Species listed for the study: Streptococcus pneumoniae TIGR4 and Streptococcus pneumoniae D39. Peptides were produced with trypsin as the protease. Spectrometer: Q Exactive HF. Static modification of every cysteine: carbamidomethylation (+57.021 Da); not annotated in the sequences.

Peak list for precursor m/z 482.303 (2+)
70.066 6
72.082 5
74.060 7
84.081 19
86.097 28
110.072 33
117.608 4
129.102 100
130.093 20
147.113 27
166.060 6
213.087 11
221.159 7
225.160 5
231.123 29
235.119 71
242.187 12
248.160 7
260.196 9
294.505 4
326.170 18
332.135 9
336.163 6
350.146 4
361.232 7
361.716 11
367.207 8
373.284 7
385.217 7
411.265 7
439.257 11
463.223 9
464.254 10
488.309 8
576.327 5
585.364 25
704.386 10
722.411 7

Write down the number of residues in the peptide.
8 residues in total.

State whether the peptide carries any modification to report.
No, none to report.

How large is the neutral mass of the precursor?
Result 962.591 Da; calc: (m/z − 1.00728) × 2.

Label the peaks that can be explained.
- 70.066: imm. P
- 84.081: imm. K-NH3
- 86.097: imm. L/I
- 110.072: imm. H
- 129.102: y_1-H2O
- 147.113: y_1
- 225.160: b_2-NH3
- 242.187: b_2
- 260.196: y_2
- 326.170: internal-PDI
- 350.146: internal-HPD
- 361.232: b_3-H2O
- 361.716: y_6++
- 373.284: y_3
- 439.257: internal-PDIL
- 488.309: y_4
- 585.364: y_5
- 722.411: y_6

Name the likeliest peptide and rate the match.
LKHPDILK
Posterior probability: 99%
Other contenders: nothing close

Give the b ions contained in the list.
b2.

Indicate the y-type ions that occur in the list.
y1, y2, y3, y4, y5 and y6.

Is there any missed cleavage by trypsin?
n = 1; after K2.